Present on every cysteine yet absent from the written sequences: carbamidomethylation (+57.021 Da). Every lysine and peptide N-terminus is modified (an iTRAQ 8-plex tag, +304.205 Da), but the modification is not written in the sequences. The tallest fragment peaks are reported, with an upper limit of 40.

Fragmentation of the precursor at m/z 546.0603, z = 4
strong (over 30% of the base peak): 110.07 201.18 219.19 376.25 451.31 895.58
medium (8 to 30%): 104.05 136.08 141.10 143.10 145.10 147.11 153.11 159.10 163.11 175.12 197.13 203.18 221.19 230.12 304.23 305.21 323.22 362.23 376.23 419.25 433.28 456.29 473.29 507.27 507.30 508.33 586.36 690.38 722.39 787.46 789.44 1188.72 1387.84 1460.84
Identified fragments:
y1 175.12
y4 473.29
y5 586.36
y8 895.58
y10 1188.72
y14(2+) 787.46
b1 376.25
b4 722.39
b12-H2O(2+) 789.44
imm. M 104.05
imm. H 110.07
intact tag 305.21
Proposed peptides:
1. AMTNAAEHRPVILINAR: 99%
PTMs: only the fixed ones
Bond coverage: 8 of 16
Stretches of unproven order: M2-T3, A5-E7, H8-R9, P10-I12, I14-A16

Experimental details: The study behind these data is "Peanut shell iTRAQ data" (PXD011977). The origin of the sample is Arachis hypogaea. The sample: run type: fraction series; material: shell; extract: high-pH reversed-phase peptide fraction; itraq channels: mixed treatment conditions. Enzyme used for proteolysis: trypsin. The spectra were recorded on TripleTOF 5600.